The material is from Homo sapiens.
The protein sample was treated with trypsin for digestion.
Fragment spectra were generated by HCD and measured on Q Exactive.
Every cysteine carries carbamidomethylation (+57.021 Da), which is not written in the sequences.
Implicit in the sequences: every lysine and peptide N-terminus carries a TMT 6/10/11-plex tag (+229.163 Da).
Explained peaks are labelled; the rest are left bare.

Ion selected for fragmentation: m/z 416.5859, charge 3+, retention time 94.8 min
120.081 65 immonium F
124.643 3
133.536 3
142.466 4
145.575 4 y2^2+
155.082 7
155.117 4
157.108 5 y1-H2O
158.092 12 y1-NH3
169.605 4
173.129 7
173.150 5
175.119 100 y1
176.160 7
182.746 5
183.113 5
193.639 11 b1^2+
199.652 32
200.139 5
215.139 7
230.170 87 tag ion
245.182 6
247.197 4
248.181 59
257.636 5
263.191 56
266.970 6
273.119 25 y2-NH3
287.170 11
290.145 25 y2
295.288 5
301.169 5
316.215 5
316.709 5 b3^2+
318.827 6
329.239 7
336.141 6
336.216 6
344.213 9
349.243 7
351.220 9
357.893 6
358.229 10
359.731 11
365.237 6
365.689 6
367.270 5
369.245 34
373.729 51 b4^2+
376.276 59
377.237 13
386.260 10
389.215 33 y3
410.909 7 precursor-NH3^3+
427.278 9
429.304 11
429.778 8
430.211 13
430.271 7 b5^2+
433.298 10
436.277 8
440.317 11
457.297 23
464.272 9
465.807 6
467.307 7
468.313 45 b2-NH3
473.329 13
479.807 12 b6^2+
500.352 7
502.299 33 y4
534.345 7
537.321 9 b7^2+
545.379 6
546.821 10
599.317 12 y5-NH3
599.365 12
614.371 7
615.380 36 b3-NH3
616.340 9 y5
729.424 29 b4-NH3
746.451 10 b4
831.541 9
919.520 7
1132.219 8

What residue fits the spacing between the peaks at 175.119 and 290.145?
The difference is 115.026, which corresponds to aspartate (D), residue mass 115.027.

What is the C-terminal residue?
Arginine, i.e. R.

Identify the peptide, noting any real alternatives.
1. RVFNIVDR - 99%

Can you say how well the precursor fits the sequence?
From the calculated m/z, 416.5856, an error of +0.8 ppm follows.

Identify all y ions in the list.
y1, y2, y3, y4 and y5.

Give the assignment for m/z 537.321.
m/z 537.321 is b7^2+: the first 7 residues (RVFNIVD), charge 2+.

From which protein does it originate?
E3 ubiquitin-protein ligase listerin (LTN1, O94822), residues 1589 to 1596.